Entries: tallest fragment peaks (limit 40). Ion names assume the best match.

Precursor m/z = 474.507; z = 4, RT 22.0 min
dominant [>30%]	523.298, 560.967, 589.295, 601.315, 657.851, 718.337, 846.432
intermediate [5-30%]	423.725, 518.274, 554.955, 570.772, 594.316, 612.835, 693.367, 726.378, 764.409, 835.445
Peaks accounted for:
y5 589.295
y6 +E 718.337
y7 +K 846.432
y7^2 423.725
y11^2 601.315
y12^2 +I 657.851
y13^2 +H 726.378
y14^3 +T 518.274
y16^3 +GA 560.967
Ranking: {"TLGATHIVNAAKEDAVER": 0.90}
Mods: none
Elemental formula: C80H135N25O28
Calculated monoisotopic mass: 1893.9908 Da
Backbone bonds with an ion: 8 of 17
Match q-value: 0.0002

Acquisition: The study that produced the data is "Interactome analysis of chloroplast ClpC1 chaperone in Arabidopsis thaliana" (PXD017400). Species sampled: Arabidopsis thaliana. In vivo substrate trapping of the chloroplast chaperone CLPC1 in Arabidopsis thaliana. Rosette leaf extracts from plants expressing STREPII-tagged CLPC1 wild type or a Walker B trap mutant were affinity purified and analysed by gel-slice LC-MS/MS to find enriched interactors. The sample: material: rosette leaf, StrepTactin affinity eluate. Proteolysis: trypsin. The peptides were measured on Q Exactive.